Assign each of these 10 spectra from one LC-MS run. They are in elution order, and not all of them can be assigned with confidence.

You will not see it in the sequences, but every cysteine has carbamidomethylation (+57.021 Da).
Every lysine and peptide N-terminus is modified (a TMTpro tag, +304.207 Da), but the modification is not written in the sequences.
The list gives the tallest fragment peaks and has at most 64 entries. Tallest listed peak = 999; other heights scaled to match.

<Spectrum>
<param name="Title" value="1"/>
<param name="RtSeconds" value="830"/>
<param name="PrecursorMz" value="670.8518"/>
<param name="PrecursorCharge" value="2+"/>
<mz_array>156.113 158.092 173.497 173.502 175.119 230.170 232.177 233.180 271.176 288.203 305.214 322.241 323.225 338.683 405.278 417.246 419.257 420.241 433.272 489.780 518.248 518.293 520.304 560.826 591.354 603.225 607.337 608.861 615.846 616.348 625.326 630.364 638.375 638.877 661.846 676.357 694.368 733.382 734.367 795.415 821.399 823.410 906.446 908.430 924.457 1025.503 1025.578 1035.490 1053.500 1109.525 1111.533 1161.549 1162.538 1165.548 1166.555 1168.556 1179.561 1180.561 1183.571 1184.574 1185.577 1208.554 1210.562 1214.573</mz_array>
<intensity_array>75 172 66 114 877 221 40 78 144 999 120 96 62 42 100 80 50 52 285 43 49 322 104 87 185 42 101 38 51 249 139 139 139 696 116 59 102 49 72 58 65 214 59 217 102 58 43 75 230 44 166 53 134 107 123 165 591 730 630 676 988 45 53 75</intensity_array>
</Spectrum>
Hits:
#1 QSSSETELR (99%)
Cleavages seen: 8 of 8; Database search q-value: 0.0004; Observed mass: 1339.689 Da
Labelled peaks: {"y1": 175.119, "y2": 288.203, "y3": 417.246, "y4": 518.293, "y6": 734.367, "y7": 821.399, "y8": 908.430, "b1": 433.272, "b2": 520.304, "b3": 607.337, "b4": 694.368, "b5": 823.410, "b6": 924.457, "b7": 1053.500, "y1-NH3": 158.092, "y2-NH3": 271.176, "b4-H2O": 676.357, "b6-H2O": 906.446, "b7-H2O": 1035.490, "a1": 405.278, "a5": 795.415, "a7": 1025.503, "prec-H2O++": 661.846, "intact tag": 305.214}

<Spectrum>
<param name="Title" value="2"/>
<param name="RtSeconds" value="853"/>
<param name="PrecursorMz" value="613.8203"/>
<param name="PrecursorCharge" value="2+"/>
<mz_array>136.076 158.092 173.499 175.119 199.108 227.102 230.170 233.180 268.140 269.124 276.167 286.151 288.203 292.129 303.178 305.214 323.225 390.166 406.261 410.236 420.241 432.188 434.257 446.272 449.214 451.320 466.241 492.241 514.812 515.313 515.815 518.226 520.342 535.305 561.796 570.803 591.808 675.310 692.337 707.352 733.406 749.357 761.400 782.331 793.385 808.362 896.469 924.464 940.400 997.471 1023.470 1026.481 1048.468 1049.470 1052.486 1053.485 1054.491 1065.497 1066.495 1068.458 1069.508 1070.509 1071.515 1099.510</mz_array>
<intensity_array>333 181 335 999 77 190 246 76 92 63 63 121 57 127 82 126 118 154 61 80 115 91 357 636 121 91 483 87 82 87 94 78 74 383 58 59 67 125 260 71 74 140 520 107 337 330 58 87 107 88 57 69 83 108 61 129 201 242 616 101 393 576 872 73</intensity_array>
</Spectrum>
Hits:
#1 ETPEYQR (65%)
Observed mass: 1225.626 Da
Labelled peaks: {"y1": 175.119, "y2": 303.178, "y3": 466.241, "y5": 692.337, "y6": 793.385, "b1": 434.257, "b2": 535.305, "b4": 761.400, "b5": 924.464, "y1-NH3": 158.092, "y2-NH3": 286.151, "y3-NH3": 449.214, "y5-NH3": 675.310, "a1": 406.261, "a4": 733.406, "a5": 896.469, "int(PEY)": 390.166, "int(PEYQ)": 518.226, "Y immonium": 136.076, "intact tag": 305.214}

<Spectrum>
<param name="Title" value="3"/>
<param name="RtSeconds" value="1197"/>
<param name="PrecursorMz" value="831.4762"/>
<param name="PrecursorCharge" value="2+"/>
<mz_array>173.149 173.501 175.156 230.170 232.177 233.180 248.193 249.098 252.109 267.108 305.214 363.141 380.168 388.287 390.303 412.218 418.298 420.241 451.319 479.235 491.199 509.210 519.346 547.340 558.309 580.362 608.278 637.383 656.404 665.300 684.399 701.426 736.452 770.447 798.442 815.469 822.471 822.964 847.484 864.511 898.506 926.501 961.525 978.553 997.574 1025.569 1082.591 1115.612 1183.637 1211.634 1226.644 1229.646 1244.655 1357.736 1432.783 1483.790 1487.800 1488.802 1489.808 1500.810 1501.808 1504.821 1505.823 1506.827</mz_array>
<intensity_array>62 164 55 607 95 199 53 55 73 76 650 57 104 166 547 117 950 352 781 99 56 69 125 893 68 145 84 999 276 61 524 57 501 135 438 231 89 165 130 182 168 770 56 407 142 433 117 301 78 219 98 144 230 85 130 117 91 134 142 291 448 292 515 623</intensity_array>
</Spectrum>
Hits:
#1 IEHNQVGEK (99%)
Cleavages seen: 8 of 8; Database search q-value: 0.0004; Observed mass: 1660.938 Da
Labelled peaks: {"y1": 451.319, "y2": 580.362, "y3": 637.383, "y4": 736.452, "y5": 864.511, "y6": 978.553, "y7": 1115.612, "y7++": 558.309, "y8": 1244.655, "b1": 418.298, "b2": 547.340, "b3": 684.399, "b4": 798.442, "b5": 926.501, "b6": 1025.569, "b7": 1082.591, "b8": 1211.634, "y5-NH3": 847.484, "y6-NH3": 961.525, "y8-H2O": 1226.644, "a1": 390.303, "a2": 519.346, "a3": 656.404, "a4": 770.447, "a5": 898.506, "a6": 997.574, "a8": 1183.637, "prec-H2O++": 822.471, "prec-NH3++": 822.964, "int(EH-H2O)": 249.098, "int(HN)": 252.109, "int(EH)": 267.108, "int(HNQ)": 380.168, "int(HNQV)": 479.235, "int(EHNQ)": 509.210, "intact tag": 305.214}

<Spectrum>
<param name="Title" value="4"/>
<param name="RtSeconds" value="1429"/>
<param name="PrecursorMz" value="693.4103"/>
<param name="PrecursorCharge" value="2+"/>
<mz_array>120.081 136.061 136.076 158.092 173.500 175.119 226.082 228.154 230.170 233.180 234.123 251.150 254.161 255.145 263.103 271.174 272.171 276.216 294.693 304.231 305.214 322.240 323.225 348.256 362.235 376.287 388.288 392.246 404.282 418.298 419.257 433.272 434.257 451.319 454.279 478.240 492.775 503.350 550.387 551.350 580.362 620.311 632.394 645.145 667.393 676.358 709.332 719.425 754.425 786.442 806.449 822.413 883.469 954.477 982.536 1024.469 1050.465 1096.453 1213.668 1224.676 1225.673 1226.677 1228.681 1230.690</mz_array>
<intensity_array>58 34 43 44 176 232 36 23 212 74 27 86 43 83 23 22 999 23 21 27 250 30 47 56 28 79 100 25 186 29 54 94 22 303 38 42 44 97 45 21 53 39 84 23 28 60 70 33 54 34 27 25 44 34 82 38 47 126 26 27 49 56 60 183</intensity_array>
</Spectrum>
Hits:
#1 VDISSEK (90%)
Cleavages seen: 6 of 6; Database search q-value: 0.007; Observed mass: 1384.806 Da
Labelled peaks: {"y1": 451.319, "y2": 580.362, "y3": 667.393, "y4": 754.425, "y5++": 434.257, "y6": 982.536, "b1": 404.282, "b3": 632.394, "b4": 719.425, "b5": 806.449, "a1": 376.287, "intact tag": 305.214}

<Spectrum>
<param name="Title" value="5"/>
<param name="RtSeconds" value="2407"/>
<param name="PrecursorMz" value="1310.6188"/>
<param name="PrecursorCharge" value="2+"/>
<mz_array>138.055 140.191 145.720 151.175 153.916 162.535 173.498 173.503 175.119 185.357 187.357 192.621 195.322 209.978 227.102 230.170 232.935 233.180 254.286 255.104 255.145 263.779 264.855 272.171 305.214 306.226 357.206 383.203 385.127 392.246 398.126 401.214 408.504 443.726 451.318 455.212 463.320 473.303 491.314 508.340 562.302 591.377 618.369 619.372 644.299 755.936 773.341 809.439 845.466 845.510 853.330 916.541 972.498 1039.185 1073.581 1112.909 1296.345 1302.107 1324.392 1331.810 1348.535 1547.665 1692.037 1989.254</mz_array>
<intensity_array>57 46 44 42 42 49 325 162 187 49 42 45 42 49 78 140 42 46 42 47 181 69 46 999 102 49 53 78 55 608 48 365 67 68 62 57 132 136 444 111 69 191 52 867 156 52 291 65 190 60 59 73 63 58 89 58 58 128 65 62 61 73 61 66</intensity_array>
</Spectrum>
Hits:
#1 SVQPEVELSGGSGSGGDEGADEPR (90%)
Cleavages seen: 10 of 23; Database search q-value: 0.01; Observed mass: 2619.223 Da
Labelled peaks: {"y1": 175.119, "y2": 272.171, "y3": 401.214, "y6": 644.299, "y7": 773.341, "y17": 1547.665, "b1": 392.246, "b2": 491.314, "b3": 619.372, "b5": 845.466, "b7": 1073.581, "y2-NH3": 255.145, "y3-H2O": 383.203, "b2-H2O": 473.303, "a2": 463.320, "a3": 591.377, "prec-NH3++": 1302.107, "int(PE)": 227.102, "int(PEVE)": 455.212, "intact tag": 305.214}

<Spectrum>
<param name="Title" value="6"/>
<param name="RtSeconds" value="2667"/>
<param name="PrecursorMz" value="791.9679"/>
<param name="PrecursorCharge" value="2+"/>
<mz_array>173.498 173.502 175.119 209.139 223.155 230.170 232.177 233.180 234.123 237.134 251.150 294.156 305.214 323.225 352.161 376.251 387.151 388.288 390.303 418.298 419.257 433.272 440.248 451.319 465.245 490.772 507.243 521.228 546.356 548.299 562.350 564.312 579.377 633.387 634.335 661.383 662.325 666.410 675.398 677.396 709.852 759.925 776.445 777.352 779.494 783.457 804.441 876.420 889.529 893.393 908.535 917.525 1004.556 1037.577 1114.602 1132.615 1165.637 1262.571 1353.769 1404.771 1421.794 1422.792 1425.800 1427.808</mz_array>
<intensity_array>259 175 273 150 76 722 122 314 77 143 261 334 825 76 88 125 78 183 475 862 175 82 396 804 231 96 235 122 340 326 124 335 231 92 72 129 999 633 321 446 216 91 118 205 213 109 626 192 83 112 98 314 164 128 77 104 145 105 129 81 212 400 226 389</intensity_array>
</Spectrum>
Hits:
#1 IQEEISQK (95%)
Cleavages seen: 7 of 7; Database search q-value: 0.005; Observed mass: 1581.921 Da
Labelled peaks: {"y1": 451.319, "y2": 579.377, "y3": 666.410, "y4": 779.494, "y5": 908.535, "y6": 1037.577, "y7": 1165.637, "b1": 418.298, "b2": 546.356, "b3": 675.398, "b4": 804.441, "b5": 917.525, "b6": 1004.556, "b7": 1132.615, "y2-NH3": 562.350, "b7-H2O": 1114.602, "a1": 390.303, "a4": 776.445, "a5": 889.529, "prec-NH3++": 783.457, "int(QEE)": 387.151, "intact tag": 305.214}

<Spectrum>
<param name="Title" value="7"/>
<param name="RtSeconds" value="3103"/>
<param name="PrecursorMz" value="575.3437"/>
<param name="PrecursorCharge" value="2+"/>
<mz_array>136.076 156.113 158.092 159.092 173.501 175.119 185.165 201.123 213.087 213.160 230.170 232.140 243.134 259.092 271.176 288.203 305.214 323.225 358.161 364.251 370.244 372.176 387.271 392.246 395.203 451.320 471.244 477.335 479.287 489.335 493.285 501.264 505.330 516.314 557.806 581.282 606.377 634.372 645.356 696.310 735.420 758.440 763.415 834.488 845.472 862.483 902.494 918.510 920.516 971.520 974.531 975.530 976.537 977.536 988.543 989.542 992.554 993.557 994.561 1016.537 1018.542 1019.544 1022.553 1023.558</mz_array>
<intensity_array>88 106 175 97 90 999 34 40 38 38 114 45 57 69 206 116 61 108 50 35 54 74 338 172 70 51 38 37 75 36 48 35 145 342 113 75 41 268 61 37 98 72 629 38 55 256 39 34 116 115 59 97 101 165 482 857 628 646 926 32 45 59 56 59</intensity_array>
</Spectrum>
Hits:
#1 SIEEVLR (45%)
#2 SLEEVLR (45%)
Mass alone cannot separate the I and L versions.
Observed mass: 1148.673 Da
Labelled peaks, taking the likeliest candidate: {"y1": 175.119, "y2": 288.203, "y3": 387.271, "y4": 516.314, "y5": 645.356, "y6": 758.440, "b1": 392.246, "b2": 505.330, "b3": 634.372, "b4": 763.415, "b5": 862.483, "y1-NH3": 158.092, "y2-NH3": 271.176, "y3-NH3": 370.244, "a1": 364.251, "a2": 477.335, "a3": 606.377, "a4": 735.420, "a5": 834.488, "int(EEV)": 358.161, "int(IEE)": 372.176, "int(IEEV)": 471.244, "intact tag": 305.214}

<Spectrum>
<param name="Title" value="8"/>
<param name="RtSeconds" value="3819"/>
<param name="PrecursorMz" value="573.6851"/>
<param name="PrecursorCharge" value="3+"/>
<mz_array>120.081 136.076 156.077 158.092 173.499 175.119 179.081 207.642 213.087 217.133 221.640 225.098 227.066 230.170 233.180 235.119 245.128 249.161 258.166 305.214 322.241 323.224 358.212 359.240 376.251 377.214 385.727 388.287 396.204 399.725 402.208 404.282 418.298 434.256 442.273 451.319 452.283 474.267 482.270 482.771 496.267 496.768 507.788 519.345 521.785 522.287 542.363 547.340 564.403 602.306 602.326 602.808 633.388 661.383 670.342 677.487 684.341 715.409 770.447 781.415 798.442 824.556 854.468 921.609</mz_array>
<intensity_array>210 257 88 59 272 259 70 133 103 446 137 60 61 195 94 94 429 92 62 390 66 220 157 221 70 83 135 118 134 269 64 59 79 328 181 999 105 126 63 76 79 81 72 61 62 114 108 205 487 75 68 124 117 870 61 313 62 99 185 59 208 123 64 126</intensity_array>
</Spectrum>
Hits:
#1 EINHPFLIK (99%)
Cleavages seen: 8 of 8; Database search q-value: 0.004; Observed mass: 1718.033 Da
Labelled peaks: {"y1": 451.319, "y2": 564.403, "y3": 677.487, "y4": 824.556, "y5": 921.609, "b1": 434.256, "b2": 547.340, "b3": 661.383, "b4": 798.442, "b4++": 399.725, "b6++": 521.785, "b4-NH3": 781.415, "a2": 519.345, "a3": 633.388, "a4": 770.447, "int(PF-CO)": 217.133, "int(HP)": 235.119, "int(PF)": 245.128, "int(PFL)": 358.212, "F immonium": 120.081, "intact tag": 305.214}

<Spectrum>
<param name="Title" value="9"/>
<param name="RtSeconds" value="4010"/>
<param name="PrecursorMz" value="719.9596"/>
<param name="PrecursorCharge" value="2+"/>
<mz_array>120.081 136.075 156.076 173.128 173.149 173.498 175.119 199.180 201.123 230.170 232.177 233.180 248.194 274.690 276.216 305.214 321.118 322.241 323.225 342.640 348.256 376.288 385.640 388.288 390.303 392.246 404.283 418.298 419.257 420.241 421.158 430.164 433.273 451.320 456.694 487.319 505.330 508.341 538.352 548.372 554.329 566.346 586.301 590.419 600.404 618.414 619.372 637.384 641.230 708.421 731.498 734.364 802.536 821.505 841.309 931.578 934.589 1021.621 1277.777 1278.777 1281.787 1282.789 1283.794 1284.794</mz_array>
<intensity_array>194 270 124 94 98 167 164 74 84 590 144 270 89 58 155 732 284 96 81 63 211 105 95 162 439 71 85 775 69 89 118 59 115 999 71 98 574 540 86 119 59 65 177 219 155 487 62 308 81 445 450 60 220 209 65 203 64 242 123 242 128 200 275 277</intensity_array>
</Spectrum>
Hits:
#1 ISILQEK (35%)
#2 LSILQEK (35%)
Mass alone cannot separate the I and L versions.
Observed mass: 1437.905 Da
Labelled peaks, taking the likeliest candidate: {"y1": 451.320, "y3": 708.421, "y4": 821.505, "y5": 934.589, "y6": 1021.621, "b1": 418.298, "b2": 505.330, "b3": 618.414, "b4": 731.498, "b2-H2O": 487.319, "b3-H2O": 600.404, "a1": 390.303, "a3": 590.419, "intact tag": 305.214}

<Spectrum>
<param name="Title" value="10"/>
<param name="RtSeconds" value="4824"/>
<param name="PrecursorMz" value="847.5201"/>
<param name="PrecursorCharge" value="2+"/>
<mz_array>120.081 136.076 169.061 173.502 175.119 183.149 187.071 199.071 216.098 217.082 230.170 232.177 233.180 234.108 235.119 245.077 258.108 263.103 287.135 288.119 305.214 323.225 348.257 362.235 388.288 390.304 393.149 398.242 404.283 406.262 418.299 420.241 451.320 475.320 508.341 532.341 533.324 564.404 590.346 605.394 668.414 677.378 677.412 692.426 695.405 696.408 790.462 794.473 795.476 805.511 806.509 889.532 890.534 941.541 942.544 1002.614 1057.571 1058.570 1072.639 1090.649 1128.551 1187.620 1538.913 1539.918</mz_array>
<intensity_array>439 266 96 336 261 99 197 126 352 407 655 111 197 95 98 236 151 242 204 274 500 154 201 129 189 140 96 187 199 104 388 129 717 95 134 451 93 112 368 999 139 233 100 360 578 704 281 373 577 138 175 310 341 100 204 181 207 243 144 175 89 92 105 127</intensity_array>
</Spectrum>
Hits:
#1 GLDSLVLSPGK (99%)
Cleavages seen: 10 of 10; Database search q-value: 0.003; Observed mass: 1693.026 Da
Labelled peaks: {"y1": 451.320, "y2": 508.341, "y3": 605.394, "y4": 692.426, "y5": 805.511, "b1": 362.235, "b2": 475.320, "b3": 590.346, "b4": 677.378, "b5": 790.462, "b6": 889.532, "b7": 1002.614, "intact tag": 305.214, "b6 M+1": 890.534}

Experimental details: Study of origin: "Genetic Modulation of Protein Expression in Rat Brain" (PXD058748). The sample was taken from Rattus norvegicus. Recorded for this sample: material: whole brain. Proteins were subjected to digestion with trypsin. Recorded with HCD fragmentation (instrument: Orbitrap Fusion).